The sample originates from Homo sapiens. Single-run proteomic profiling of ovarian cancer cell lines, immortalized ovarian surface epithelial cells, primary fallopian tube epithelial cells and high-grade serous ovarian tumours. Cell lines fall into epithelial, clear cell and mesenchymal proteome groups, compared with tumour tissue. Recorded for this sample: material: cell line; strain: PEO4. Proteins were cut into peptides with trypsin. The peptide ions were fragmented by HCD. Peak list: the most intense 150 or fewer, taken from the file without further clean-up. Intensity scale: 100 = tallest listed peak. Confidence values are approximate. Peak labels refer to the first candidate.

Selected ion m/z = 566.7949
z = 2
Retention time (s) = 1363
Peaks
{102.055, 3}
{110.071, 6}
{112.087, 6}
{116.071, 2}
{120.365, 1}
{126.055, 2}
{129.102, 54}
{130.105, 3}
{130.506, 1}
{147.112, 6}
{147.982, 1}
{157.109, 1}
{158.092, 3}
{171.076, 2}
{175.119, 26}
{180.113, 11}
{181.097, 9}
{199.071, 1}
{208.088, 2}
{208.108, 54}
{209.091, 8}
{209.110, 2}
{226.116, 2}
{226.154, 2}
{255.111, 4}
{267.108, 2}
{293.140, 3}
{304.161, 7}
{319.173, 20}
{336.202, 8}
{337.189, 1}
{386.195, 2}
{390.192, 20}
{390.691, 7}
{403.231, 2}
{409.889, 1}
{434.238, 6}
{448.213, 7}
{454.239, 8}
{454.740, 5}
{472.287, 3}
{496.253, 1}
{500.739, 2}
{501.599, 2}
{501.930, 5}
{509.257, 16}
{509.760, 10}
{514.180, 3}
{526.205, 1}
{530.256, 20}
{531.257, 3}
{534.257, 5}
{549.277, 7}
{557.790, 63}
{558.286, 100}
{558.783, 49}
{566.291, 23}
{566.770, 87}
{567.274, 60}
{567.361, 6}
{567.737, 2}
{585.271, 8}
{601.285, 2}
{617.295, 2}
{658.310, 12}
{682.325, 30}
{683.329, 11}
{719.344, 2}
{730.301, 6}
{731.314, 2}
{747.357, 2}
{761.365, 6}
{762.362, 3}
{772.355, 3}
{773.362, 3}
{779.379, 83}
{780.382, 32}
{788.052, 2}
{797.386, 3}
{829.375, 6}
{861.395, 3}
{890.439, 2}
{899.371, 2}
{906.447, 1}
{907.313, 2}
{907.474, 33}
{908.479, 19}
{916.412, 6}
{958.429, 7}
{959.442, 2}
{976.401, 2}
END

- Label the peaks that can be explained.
  y1+ = 175.119; y3+ = 319.173; y4+ = 448.213; y5+ = 585.271; y5++ = 293.140; y6+ = 682.325; y7+ = 779.379; y7++ = 390.192; y8+ = 907.474; y8++ = 454.239; b2+ = 226.116; y1-H2O+ = 157.109; y1-NH3+ = 158.092; y7-H2O+ = 761.365; y8-NH3+ = 890.439; b2-H2O+ = 208.108; b2-NH3+ = 209.091; b3-H2O+ = 336.202; b3-NH3+ = 337.189; b4-NH3+ = 434.238; b7-NH3+ = 797.386; p-H2O++ = 557.790; p-NH3++ = 558.286; internal PK = 226.154; internal HE = 267.108; Imm-E = 102.055; Imm-H = 110.071; Imm-R-NH3 = 112.087; b2-H2O+ M+1 = 209.110; y7++ M+1 = 390.691; y8++ M+1 = 454.740; p-NH3++ M+1 = 558.783; y6+ M+1 = 683.329; y7-H2O+ M+1 = 762.362; y7+ M+1 = 780.382; y8+ M+1 = 908.479

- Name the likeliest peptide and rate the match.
  QPKPPHEGSR - very strong